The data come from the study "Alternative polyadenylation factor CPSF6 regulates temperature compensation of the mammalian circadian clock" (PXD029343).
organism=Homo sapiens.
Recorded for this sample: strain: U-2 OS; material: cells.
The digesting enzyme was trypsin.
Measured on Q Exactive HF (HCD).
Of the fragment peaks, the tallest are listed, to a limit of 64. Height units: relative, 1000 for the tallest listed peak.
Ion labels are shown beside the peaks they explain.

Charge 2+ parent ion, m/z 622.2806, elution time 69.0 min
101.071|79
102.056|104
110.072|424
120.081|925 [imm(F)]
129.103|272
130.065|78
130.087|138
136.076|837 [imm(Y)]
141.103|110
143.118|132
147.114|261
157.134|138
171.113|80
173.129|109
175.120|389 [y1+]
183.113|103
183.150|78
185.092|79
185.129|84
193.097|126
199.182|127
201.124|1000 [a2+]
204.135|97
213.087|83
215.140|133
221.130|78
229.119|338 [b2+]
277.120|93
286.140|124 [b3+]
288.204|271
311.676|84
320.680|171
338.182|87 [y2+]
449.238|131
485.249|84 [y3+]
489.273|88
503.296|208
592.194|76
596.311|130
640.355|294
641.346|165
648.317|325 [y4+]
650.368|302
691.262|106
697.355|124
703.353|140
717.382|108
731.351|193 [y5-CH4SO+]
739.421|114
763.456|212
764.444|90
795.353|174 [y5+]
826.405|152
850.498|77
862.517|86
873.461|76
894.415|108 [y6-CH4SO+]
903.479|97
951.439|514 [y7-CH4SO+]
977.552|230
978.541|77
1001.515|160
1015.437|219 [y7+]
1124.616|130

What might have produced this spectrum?
DLGYM(+15.99)YFYR
Assignment confidence: 0.99
Other candidates: n/a

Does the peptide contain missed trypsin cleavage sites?
Missed cleavages: none.

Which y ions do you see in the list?
y1, y2, y3, y4, y5 and y7.